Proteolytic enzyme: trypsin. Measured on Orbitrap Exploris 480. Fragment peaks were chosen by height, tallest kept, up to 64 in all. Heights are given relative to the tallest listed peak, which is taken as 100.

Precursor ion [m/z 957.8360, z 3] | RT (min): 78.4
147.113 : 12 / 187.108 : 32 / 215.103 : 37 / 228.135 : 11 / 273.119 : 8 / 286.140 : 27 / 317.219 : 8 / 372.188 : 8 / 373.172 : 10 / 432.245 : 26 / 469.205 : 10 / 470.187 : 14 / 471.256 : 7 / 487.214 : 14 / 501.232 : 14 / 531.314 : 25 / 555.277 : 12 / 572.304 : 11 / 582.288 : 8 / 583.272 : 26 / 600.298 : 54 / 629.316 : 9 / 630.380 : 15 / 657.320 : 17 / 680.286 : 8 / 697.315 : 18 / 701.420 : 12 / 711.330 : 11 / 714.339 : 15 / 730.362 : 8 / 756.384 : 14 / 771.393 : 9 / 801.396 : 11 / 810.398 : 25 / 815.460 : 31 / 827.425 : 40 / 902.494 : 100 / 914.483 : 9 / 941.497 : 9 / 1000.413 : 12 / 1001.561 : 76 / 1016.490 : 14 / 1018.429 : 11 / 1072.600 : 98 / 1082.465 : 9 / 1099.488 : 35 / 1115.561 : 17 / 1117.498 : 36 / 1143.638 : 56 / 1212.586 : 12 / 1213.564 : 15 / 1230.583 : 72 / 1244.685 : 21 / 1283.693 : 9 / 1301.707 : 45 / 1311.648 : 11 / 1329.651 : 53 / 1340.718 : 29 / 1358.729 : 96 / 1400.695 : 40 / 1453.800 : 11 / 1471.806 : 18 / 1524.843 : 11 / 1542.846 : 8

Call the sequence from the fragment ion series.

The 3+ precursor ion, m/z 957.8360, has neutral mass 2870.486 Da.

In the y series, reading runs from the C-terminus and begins at water plus a proton (19.018):
y1 147.113: +128.095 = K
y3 317.219: +170.106 = possibly A + V, or G + L/I
y4 432.245: +115.026 = D
y5 531.314: +99.069 = V
y6 630.380: +99.066 = V
y7 701.420: +71.040 = A
y8 815.460: +114.040 = N
y9 902.494: +87.034 = S
y10 1001.561: +99.067 = V
y11 1072.600: +71.039 = A
y12 1143.638: +71.038 = A
y13 1244.685: +101.047 = T
y14 1301.707: +57.022 = G
y15 1358.729: +57.022 = G
y16 1471.806: +113.077 = L/I
y17 1542.846: +71.040 = A
Spacing between the final y ion and MH+: 1328.65 = a stretch of undetermined residues

b series read N-terminus first; origin at a proton (1.007):
b2 215.103: +214.096 = possibly D + V
b3 286.140: +71.037 = A
b4 373.172: +87.032 = S
b5 487.214: +114.042 = N
b6 600.298: +113.084 = L/I
b? 1018.429: +418.131 = a stretch of undetermined residues
b? 1117.498: +99.069 = V
b? 1230.583: +113.085 = L/I
b? 1329.651: +99.068 = V
b? 1400.695: +71.044 = A

Sequence with mass gaps: [214.096]ASNL[418.131]VLVALGGTAAVSNAVVD[170.106]K. L stands for leucine or isoleucine, which have the same mass.

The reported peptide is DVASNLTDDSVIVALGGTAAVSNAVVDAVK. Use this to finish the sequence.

The gap of 214.096 is DV, calculated 214.095.
The gap of 418.131 is TDDS, calculated 418.134.
The gap of 170.106 is AV, calculated 170.106.
Its calculated mass is 2870.487 Da, and the precursor gives 2870.486.

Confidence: very strong
Annotated peaks: 902.494 -> y9, 1072.600 -> y11, 1358.729 -> y15, 1001.561 -> y10, 1230.583 -> b12, 1143.638 -> y12, 600.298 -> b6, 1329.651 -> b13, 1301.707 -> y14, 1400.695 -> b14, 215.103 -> b2, 1117.498 -> b11, 1099.488 -> b11-H2O, 187.108 -> a2, 815.460 -> y8, 1340.718 -> y15-H2O, 286.140 -> b3, 583.272 -> b6-NH3, 432.245 -> y4, 531.314 -> y5, 1244.685 -> y13, 1471.806 -> y16, 630.380 -> y6, 1213.564 -> b12-NH3, 470.187 -> b5-NH3, 487.214 -> b5, 147.113 -> y1, 701.420 -> y7, 1000.413 -> b10-H2O, 572.304 -> a6, 1018.429 -> b10, 228.135 -> int. NL, 1311.648 -> b13-H2O, 1524.843 -> y17-H2O, 1453.800 -> y16-H2O, 373.172 -> b4, 469.205 -> b5-H2O, 1283.693 -> y14-H2O, 582.288 -> b6-H2O, 273.119 -> int. ASN, 372.188 -> int. VASN, 317.219 -> y3, 1542.846 -> y17